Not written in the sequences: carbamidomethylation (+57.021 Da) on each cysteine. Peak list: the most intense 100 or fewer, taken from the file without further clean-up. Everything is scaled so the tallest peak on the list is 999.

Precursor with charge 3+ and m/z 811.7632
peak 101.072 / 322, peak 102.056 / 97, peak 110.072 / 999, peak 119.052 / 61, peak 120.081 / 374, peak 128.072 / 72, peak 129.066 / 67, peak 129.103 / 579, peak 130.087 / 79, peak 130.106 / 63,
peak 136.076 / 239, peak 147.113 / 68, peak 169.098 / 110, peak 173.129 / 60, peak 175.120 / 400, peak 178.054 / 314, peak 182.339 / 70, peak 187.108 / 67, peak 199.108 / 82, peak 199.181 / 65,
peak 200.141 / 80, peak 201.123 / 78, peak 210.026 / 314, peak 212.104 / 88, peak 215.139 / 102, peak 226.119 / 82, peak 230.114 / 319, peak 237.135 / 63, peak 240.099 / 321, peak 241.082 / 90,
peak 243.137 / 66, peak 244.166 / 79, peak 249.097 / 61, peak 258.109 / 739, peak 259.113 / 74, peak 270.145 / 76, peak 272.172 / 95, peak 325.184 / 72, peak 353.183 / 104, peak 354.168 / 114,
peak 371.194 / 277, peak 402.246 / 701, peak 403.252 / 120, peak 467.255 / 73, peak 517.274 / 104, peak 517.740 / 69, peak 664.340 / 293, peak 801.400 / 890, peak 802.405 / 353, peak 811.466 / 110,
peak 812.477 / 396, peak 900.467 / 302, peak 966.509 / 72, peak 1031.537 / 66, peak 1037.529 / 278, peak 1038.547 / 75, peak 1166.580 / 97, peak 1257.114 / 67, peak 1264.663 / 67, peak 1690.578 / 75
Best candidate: QEILENKDVVVQHVHFDGLGR via the M+1 peak (confidence 90%)
Formula: C107H170N32O33 | Theoretical neutral mass: 2431.2608 Da | Bonds covered: 10 of 20 | Protein match: Sorting and assembly machinery component 50 homolog (SAMM50, Q9Y512) | Protein's organism: Homo sapiens | Neutral mass: 2432.268 Da (M+1 peak) | Residues the ladder does not order: Q1-E2, L4-V10, V11-Q12, G18-G20
Annotation:
  101.072 a1
  102.056 E immonium
  110.072 H immonium
  120.081 F immonium
  175.120 y1
  230.114 a2
  237.135 internal-HV
  240.099 b2-H2O
  241.082 b2-NH3
  258.109 b2
  259.113 b2 iso1
  353.183 b3-H2O
  354.168 b3-NH3
  371.194 b3
  402.246 y4
  403.252 y4 iso1
  467.255 b4-NH3
  517.274 y5
  664.340 y6
  801.400 y7
  802.405 y7 iso1
  900.467 y8
  1031.537 y18^2
  1037.529 y9
  1264.663 y11

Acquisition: The material is from Homo sapiens. Conditions of this sample: material: colon tissue; method: LC-MS/MS, Q Exactive HF. Proteolysis was carried out with trypsin. MS/MS fragmentation: HCD.